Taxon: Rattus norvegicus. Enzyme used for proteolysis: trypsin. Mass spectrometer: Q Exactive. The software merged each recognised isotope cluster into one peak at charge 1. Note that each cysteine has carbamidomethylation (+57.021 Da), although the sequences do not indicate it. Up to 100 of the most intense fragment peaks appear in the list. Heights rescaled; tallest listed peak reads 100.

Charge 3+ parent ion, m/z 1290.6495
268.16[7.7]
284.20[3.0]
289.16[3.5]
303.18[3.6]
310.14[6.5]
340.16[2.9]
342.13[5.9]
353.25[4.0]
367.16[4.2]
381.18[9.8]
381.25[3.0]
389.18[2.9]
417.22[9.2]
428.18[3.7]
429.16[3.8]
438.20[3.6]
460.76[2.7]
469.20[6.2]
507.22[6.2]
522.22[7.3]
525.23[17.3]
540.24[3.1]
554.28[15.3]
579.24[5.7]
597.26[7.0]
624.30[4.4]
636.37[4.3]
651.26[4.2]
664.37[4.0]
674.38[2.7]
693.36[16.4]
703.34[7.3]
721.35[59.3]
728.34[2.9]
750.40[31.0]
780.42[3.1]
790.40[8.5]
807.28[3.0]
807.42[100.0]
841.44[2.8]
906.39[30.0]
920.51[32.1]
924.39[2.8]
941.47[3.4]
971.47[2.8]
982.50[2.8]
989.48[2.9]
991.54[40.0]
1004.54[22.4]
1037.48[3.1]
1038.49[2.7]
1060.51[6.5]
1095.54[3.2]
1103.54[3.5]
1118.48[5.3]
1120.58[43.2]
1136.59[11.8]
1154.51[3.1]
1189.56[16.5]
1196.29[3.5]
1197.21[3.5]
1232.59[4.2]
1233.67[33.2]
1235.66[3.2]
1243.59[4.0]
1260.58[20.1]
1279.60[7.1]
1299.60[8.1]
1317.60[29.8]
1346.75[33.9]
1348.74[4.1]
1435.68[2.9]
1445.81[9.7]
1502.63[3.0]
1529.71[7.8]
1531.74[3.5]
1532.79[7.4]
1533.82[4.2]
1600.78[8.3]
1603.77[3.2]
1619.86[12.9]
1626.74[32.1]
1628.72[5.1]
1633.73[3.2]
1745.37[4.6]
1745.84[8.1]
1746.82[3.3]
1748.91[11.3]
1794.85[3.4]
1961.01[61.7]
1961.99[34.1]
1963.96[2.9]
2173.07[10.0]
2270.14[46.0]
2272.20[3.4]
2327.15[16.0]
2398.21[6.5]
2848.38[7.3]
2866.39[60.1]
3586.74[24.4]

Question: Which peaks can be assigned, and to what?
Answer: y2+ (289.16), y3+ (417.22), y4+ (554.28), y6+ (750.40), y7+ (807.42), y8+ (920.51), y8++ (460.76), y9+ (991.54), y10+ (1120.58), y11+ (1233.67), y12+ (1346.75), y13+ (1445.81), y15+ (1619.86), y16+ (1748.91), y18+ (1961.01), y20+ (2173.07), y21+ (2270.14), y22+ (2327.15), y23+ (2398.21), y28+ (2866.39), y30++ (1531.74), y32++ (1603.77), y35++ (1745.37), y36+ (3586.74), b3+ (284.20), b4+ (381.25), b7+ (664.37), b11+ (1004.54), b18+ (1600.78), y28-H2O+ (2848.38), b9-H2O+ (790.40), a4+ (353.25), a7+ (636.37), GLP internal (268.16), PPD internal (310.14), PGNA internal (340.16), PDE internal (342.13), PPGE internal (381.18), PGEGS internal (428.18), PDES internal (429.16), PPGEG internal (438.20), PGNAE internal (469.20), PPDPD internal (522.22), PPGEGS internal (525.23), PGNAEA internal (540.24), PPDPDE internal (651.26)

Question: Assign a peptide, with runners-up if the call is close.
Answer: LGLPPGEGSPVPGNAEAGPPDPDESSVLLEAIGPVHQNR
Assignment confidence: very high